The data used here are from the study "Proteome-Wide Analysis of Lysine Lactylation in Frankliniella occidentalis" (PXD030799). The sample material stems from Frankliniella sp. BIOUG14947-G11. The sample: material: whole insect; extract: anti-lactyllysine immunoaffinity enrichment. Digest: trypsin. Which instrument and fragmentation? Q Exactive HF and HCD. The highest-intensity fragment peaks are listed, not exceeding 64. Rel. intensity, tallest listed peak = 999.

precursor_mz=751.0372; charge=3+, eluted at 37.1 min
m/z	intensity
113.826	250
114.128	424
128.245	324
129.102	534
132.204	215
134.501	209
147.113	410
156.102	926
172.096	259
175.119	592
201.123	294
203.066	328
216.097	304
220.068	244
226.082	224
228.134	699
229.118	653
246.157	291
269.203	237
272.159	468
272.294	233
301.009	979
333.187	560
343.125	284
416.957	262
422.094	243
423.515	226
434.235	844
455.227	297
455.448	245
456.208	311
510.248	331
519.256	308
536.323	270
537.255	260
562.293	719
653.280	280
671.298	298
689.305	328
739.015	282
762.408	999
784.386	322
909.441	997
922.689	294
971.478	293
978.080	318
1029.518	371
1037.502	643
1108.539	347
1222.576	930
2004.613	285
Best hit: LDSSASQININAQM[Oxidation]K[Lactyl]QTSAR
Assignment confidence: fair, 75%
What each peak is: y1 at 175.12; a2 at 201.12; int. DS at 203.07; int. SQ at 216.10; int. IN at 228.13; b2 at 229.12; y2 at 246.16; y3 at 333.19; y4 at 434.24; y7 2+ at 455.23; b5-H2O at 456.21; y8-H2O 2+ at 510.25; y8 2+ at 519.26; y5 at 562.29; b7-H2O at 671.30; b7 at 689.31; y6 at 762.41; b8-H2O at 784.39; y7 at 909.44; b10 at 1029.52; y8 at 1037.50; y9 at 1108.54; y10 at 1222.58